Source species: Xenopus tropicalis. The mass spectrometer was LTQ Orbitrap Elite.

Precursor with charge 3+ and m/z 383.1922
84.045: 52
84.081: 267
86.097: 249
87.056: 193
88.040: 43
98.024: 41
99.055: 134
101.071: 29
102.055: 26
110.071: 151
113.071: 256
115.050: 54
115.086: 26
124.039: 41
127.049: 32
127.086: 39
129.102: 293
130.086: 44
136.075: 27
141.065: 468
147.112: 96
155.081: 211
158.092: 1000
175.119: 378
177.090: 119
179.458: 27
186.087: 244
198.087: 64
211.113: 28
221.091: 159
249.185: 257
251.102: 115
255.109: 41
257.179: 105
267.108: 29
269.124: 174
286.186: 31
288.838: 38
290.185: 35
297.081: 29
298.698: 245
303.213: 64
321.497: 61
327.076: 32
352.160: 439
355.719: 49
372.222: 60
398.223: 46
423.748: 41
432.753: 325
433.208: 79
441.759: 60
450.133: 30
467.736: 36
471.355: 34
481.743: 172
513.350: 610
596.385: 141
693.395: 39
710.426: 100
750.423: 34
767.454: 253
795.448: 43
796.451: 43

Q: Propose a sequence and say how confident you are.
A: {"NAPGNT[Phospho]PIKR": 0.99}

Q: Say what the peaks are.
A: immonium K-NH3 = 84.081, immonium L/I = 86.097, a1 = 87.056, internal PG-CO = 127.086, internal PG = 155.081, a2 = 158.092, y1 = 175.119, b2 = 186.087, y4^2 = 257.179, internal PGN = 269.124, y2-NH3 = 286.186, y5-H3PO4^2 = 298.698, y2 = 303.213, y8^3 = 321.497, y6-H3PO4^2 = 355.719, y8-H3PO4^2 = 432.753, internal PGNT[Phospho] = 450.133, y8^2 = 481.743, y4 = 513.350, y5-H3PO4 = 596.385, y6-H3PO4 = 710.426, y7-H3PO4 = 767.454